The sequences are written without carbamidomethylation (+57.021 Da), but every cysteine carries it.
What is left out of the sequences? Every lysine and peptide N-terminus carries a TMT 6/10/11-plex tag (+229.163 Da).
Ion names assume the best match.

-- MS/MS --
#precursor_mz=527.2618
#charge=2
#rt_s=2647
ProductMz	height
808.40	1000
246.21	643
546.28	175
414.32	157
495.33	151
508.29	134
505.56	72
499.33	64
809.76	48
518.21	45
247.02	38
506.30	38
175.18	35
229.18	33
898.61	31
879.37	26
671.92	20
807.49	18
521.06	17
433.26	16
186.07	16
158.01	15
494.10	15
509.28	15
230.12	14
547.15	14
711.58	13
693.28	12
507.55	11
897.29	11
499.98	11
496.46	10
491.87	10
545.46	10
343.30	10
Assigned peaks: 175.18 = y1; 246.21 = y2; 508.29 = y4; 546.28 = b4; 808.40 = b6; 879.37 = b7; 229.18 = y2-NH3; 414.32 = b3-NH3; 509.28 = y4 M+1; 547.15 = b4 M+1
Top candidate: GGSDFDAR
Chance of being right: 0.99
Lower-ranked matches: none found
Calculated mass: 1052.5090 Da | Mass error: +0.1 ppm | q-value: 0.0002 | Precursor neutral mass: 1052.509 Da | Residues the ladder does not order: G1-D4, F5-D6

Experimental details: In terms of species, the sample is from Paratrimastix pyriformis. Conditions of this sample: material: cells; tmt channels: differential centrifugation subcellular fractions (LOPIT). Protease for the digest: trypsin. Acquisition: CID on Orbitrap Fusion. Low-resolution MS/MS; allow 0.5 m/z on fragment masses.